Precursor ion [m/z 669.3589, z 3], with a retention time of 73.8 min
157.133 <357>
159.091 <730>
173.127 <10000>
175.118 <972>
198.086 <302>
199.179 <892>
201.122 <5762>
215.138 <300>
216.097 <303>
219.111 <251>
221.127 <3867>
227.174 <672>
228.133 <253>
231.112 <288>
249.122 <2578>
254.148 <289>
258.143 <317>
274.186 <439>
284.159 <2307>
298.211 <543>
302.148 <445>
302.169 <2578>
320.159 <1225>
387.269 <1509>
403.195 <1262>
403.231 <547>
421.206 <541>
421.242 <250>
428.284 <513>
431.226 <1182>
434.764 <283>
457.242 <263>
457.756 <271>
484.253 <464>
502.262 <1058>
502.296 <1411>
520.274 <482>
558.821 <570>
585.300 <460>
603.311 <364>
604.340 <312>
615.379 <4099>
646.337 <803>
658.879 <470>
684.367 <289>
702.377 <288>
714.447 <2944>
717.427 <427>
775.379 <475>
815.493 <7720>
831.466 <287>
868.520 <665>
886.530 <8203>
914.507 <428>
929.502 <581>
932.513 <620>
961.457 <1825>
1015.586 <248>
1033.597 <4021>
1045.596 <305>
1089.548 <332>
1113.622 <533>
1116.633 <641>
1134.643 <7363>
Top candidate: KGGTFLLNTIWEGEELAK (prob. 0.90)
Mods: none
Theoretical neutral mass: 2005.0520 Da
Matched intensity: 13%
Backbone bonds with an ion: 7 of 17
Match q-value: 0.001
Precursor neutral mass: 2005.055 Da
Order taken from the database: K1-L6, G13-K18
Fragment ions:
| m/z | ion |
|---|---|
| 201.12 | y2-NH3 |
| 961.46 | y8 |
| 646.34 | y6 |
| 159.09 | imm(W) |
| 932.51 | b9 |
| 775.38 | y7 |
| 914.51 | b9-H2O |
| 717.43 | b7 |
| 604.34 | b6 |
| 1045.60 | b10 |
| 831.47 | b8 |
| 457.76 | b9-H2O²⁺ |
Probable second peptide in the scan: TVTFATVIDIVR/2 at m/z 667.89, with y1 175.12, y2 274.19, b3 302.17, y3 387.27, y4 502.30, b5 520.27, y5 615.38, y6 714.45, y7 815.49, y8 886.53, y9 1033.60, y10 1134.64

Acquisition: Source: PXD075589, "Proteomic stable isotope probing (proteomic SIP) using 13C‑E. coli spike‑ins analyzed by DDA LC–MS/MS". Sample details: organism: mouse gut microbiome with Escherichia coli spike-in; material: feces peptides spiked with E. coli peptides; treatment: 13C-labeled E. coli peptide spike-in; dose: 50 atom% 13C. Protease used: trypsin. Instrument used: Orbitrap Fusion. Fragmentation used: HCD.